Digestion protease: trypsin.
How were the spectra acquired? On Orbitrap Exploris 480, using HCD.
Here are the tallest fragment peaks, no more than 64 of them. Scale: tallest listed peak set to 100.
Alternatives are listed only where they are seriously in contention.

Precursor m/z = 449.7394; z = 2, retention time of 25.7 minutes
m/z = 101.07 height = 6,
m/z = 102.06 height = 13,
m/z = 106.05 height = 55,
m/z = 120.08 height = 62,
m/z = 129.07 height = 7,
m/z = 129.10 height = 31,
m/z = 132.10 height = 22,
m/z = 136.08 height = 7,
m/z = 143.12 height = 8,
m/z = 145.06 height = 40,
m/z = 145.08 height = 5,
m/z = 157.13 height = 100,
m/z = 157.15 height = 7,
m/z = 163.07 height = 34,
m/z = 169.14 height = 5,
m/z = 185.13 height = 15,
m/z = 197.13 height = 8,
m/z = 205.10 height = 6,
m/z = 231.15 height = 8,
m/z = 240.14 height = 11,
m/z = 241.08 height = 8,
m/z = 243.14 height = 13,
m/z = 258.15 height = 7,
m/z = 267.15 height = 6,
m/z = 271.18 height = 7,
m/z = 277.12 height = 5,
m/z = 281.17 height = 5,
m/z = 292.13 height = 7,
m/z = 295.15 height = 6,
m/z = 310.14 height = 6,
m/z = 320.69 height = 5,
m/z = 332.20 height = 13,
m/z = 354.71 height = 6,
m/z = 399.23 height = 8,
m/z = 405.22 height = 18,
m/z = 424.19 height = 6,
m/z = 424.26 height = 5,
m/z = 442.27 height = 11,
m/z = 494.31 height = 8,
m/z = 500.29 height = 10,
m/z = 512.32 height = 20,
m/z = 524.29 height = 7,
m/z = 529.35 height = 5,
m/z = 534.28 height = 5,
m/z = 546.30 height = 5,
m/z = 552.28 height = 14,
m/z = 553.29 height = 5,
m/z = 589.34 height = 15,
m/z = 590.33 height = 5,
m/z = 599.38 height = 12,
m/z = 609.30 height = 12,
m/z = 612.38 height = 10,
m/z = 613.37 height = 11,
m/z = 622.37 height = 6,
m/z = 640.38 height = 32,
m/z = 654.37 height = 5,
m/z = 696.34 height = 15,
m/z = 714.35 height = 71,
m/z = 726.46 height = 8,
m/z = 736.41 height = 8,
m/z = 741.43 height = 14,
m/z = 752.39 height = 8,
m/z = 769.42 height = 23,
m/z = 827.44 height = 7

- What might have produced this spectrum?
  ALLFSGFGS
Posterior probability: 95%
Other possibilities: none

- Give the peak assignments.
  {"157.13": "a2", "714.35": "y7", "120.08": "immonium F", "106.05": "y1", "145.06": "y2-H2O", "163.07": "y2", "405.22": "internal LFSG", "696.34": "y7-H2O", "185.13": "b2", "589.34": "b6", "736.41": "b7", "292.13": "y3-H2O", "827.44": "y8", "310.14": "y3", "205.10": "internal GF"}